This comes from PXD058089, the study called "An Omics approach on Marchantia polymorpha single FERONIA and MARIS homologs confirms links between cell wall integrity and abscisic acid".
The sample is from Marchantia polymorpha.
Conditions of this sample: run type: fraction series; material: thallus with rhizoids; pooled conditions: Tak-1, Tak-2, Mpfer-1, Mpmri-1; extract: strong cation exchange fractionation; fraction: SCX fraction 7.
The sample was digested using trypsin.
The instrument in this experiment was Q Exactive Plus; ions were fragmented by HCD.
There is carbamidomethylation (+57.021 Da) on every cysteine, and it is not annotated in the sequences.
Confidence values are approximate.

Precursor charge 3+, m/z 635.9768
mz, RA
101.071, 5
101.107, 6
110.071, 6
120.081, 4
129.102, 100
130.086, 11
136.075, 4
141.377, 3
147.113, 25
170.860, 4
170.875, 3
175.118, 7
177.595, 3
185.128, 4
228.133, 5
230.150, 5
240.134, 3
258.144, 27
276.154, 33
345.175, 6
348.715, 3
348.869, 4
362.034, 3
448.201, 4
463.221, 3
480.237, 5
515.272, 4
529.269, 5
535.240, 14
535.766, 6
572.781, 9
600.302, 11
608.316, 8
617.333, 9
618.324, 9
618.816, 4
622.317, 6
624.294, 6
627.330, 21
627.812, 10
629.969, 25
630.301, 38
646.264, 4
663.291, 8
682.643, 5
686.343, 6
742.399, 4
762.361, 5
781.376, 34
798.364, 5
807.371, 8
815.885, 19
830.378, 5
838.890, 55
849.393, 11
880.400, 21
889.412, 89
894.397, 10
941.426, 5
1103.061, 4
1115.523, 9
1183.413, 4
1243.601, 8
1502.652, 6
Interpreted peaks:
147.113,y1 +K
276.154,y2 +E
448.201,y4 +GD
535.240,y5 +S
663.291,y6 +Q
762.361,y7 +V
849.393,y8 +S
781.376,y15++
838.890,y16++ +N[Deamidated]
889.412,y17++ +T
230.150,b2 +KT
345.175,b3 +N[Deamidated]
529.269,b10++
572.781,b11++ +S
622.317,b12++ +V
686.343,b13++ +Q
815.885,b16++ +SGD
880.400,b17++ +E
129.102,y1-H2O
130.086,y1-NH3
258.144,y2-H2O
646.264,y6-NH3
830.378,y16-NH3++
941.426,b9-NH3
807.371,b16-NH3++
101.107,a1
629.969,precursor-H2O+++
630.301,precursor-NH3+++
228.133,int(VQ)
101.071,imm. Q
Call: KTN[Deamidated]GGVRDEVSVQSGDEK
Match confidence: 0.99
Molecular formula: C76H128N24O33; Calculated monoisotopic mass: 1904.9076 Da; Mass error: +0.5 ppm; Share of listed intensity explained: 75%; Protein's organism: Marchantia polymorpha; Neutral mass: 1904.909 Da; Stretches of unproven order: G4-V10, G15-D16